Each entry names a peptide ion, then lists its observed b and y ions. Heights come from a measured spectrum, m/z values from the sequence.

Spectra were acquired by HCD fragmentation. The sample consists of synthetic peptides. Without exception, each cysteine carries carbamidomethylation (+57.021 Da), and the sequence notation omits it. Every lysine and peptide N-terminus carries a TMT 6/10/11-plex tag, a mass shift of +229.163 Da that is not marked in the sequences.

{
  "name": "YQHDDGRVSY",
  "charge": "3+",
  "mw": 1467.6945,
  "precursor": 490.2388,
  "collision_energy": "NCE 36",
  "mz_array": [182.081, 269.113, 329.679, 368.182, 387.193, 393.234, 444.706, 473.217, 474.712, 521.292, 551.267, 581.304, 658.351, 696.331, 811.358, 888.405, 948.417],
  "intensity_array": [10, 5, 8, 2, 17, 39, 5, 3, 7, 100, 4, 41, 2, 46, 62, 2, 9],
  "annotation": ["y(1)", "y(2)", "b(3)²⁺", "y(3)", "b(4)²⁺", "b(1)", "b(5)²⁺", "b(6)²⁺", "y(8)²⁺", "b(2)", "b(7)²⁺", "y(5)", "b(3)", "y(6)", "y(7)", "b(5)", "y(8)"]
}

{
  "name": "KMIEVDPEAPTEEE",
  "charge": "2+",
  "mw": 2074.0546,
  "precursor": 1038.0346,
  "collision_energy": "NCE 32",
  "mz_array": [148.060, 277.103, 406.146, 507.193, 587.428, 604.246, 636.375, 675.283, 700.897, 718.469, 736.415, 784.942, 831.553, 835.465, 899.987, 901.379, 960.595, 964.508, 1059.664, 1174.691, 1400.786, 1471.823],
  "intensity_array": [12, 8, 6, 6, 16, 98, 8, 22, 63, 14, 53, 4, 12, 6, 6, 16, 24, 4, 18, 100, 24, 26],
  "annotation": ["y(1)", "y(2)", "y(3)", "y(4)", "b(1)", "y(5)", "b(7)²⁺", "y(6)", "b(8)²⁺", "b(2)", "b(9)²⁺", "b(10)²⁺", "b(3)", "b(11)²⁺", "b(12)²⁺", "y(8)", "b(4)", "b(13)²⁺", "b(5)", "b(6)", "b(8)", "b(9)"]
}

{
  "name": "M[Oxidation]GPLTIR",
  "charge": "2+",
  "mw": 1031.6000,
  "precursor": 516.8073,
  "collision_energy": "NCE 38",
  "mz_array": [175.119, 288.203, 599.388, 644.364, 656.409, 745.412],
  "intensity_array": [100, 14, 14, 7, 50, 14],
  "annotation": ["y(1)", "y(2)", "y(5)", "b(4)", "y(6)", "b(5)"]
}

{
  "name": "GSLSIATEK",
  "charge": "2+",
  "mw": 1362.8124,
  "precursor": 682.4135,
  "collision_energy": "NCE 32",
  "mz_array": [287.192, 374.224, 376.276, 487.308, 505.318, 574.340, 606.366, 677.403, 687.424, 758.461, 790.487, 859.509, 877.519, 988.551, 990.603, 1077.635],
  "intensity_array": [22, 46, 100, 45, 42, 72, 54, 90, 62, 51, 45, 27, 62, 40, 15, 12],
  "annotation": ["b(1)", "b(2)", "y(1)", "b(3)", "y(2)", "b(4)", "y(3)", "y(4)", "b(5)", "b(6)", "y(5)", "b(7)", "y(6)", "b(8)", "y(7)", "y(8)"]
}

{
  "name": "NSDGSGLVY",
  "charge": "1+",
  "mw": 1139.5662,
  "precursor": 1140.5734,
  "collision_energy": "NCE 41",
  "mz_array": [182.081, 344.213, 431.245, 546.272, 603.294, 690.326, 747.347, 860.431],
  "intensity_array": [2, 56, 24, 100, 30, 50, 73, 10],
  "annotation": ["y(1)", "b(1)", "b(2)", "b(3)", "b(4)", "b(5)", "b(6)", "b(7)"]
}

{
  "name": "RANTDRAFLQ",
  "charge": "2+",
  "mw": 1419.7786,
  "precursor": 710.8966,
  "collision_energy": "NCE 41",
  "mz_array": [147.076, 260.160, 386.271, 394.217, 472.267, 507.786, 581.320, 634.367, 637.862, 672.399, 749.394, 787.426, 964.485, 1035.522],
  "intensity_array": [82, 35, 34, 71, 31, 12, 21, 92, 18, 14, 12, 100, 13, 51],
  "annotation": ["y(1)", "y(2)", "b(1)", "b(5)²⁺", "b(6)²⁺", "b(7)²⁺", "b(8)²⁺", "y(5)", "b(9)²⁺", "b(4)", "y(6)", "b(5)", "y(8)", "y(9)"]
}

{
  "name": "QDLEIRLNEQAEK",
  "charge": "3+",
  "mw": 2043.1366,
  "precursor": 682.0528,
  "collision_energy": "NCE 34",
  "mz_array": [253.163, 358.229, 376.276, 473.256, 474.253, 492.787, 505.318, 576.355, 586.340, 606.351, 608.846, 665.388, 670.872, 704.414, 715.382, 729.909, 734.901, 770.420, 786.451, 828.466, 833.457, 834.941, 843.965, 947.500, 984.568, 1060.584, 1340.737, 1468.796],
  "intensity_array": [16, 25, 61, 86, 11, 7, 27, 41, 34, 5, 5, 59, 9, 23, 100, 5, 11, 7, 41, 20, 11, 7, 30, 18, 2, 16, 5, 2],
  "annotation": ["y(2)²⁺", "b(1)", "y(1)", "b(2)", "y(6)²⁺", "b(6)²⁺", "y(2)", "y(3)", "b(3)", "b(8)²⁺", "y(8)²⁺", "y(9)²⁺", "b(9)²⁺", "y(4)", "b(4)", "y(10)²⁺", "b(10)²⁺", "b(11)²⁺", "y(11)²⁺", "b(5)", "y(5)", "b(12)²⁺", "y(12)²⁺", "y(6)", "b(6)", "y(7)", "b(9)", "b(10)"]
}